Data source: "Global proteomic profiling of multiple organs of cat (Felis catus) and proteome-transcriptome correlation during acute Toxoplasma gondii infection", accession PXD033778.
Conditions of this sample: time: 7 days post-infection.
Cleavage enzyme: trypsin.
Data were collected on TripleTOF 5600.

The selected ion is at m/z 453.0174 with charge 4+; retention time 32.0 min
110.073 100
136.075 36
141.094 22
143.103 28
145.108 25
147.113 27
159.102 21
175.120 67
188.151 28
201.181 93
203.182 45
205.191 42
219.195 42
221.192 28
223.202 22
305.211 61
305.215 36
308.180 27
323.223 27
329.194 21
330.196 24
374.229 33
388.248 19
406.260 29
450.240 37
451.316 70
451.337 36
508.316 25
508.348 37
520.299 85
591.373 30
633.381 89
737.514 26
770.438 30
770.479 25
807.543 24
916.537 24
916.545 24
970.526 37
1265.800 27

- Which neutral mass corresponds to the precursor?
  1808.040 Da. Working: subtract the proton mass 1.00728 from the m/z, then multiply by 4.

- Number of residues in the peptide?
  The peptide has 12 residues.

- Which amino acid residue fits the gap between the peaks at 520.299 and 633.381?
  For a gap of 113.082, the match is leucine or isoleucine (L/I), with residue mass 113.084.

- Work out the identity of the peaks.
  451.316	y1
520.299	b3
633.381	b4
770.438	b5
450.240	b6^2+
970.526	b7
110.073	imm H
305.211	whole tag

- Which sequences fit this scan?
  (+304.21)-GSALHEAALFGK(+304.21)
Confidence: almost certain, 99%
Not ruled out: none in contention